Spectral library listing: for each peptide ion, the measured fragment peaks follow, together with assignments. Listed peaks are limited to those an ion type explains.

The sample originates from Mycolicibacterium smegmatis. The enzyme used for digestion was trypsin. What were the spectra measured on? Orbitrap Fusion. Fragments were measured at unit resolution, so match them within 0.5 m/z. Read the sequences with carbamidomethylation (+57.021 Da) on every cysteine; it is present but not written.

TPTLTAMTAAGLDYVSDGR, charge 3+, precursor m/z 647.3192
136.09/88 [Y immonium];
171.12/80 [a(2)+];
175.09/59 [y(1)+];
199.14/42 [b(2)+];
215.16/38 [y(2)-NH3+];
232.10/71 [y(2)+];
417.21/39 [y(4)-NH3+];
434.19/87 [y(4)+];
533.20/79 [y(5)+];
534.34/38 [y(5)+ iso1];
585.39/33 [b(6)+];
696.33/82 [y(6)+];
697.44/45 [y(6)+ iso1];
811.37/100 [y(7)+];
812.25/58 [y(7)+ iso1];
981.52/52 [y(9)+]
Probability: 0.99